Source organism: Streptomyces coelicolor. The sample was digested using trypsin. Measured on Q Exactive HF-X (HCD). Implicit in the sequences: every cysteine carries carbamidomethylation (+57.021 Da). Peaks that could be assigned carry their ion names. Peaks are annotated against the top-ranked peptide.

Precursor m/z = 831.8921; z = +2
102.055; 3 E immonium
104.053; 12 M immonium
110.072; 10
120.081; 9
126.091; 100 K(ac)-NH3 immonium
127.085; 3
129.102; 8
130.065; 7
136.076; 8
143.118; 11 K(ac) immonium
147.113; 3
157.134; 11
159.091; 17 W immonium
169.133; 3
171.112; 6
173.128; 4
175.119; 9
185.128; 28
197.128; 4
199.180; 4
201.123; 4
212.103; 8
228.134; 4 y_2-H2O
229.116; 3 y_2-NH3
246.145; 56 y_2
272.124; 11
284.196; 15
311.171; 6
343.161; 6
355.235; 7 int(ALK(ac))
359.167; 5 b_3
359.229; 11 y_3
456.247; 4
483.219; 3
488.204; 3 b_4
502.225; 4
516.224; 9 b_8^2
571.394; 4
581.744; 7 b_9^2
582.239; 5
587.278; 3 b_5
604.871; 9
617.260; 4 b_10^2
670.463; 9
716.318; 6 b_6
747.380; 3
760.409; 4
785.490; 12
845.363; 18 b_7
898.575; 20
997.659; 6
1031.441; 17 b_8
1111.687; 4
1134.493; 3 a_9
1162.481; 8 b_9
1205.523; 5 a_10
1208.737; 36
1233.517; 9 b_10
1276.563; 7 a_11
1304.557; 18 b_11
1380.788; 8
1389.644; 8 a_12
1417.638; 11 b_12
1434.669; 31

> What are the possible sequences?
RSDEVEEWMAALK(ac)G (high, 99%)

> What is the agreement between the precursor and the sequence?
By calculation the m/z is 831.8932, which means an error of -1.4 ppm.

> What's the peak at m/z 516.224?
Ion b_8^2 is the peak at m/z 516.224: the first 8 residues (RSDEVEEW), charge 2+.

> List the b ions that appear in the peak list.
b3, b4, b5, b6, b7, b8, b9, b10, b11 and b12.

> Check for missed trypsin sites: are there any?
n = 1; after R1.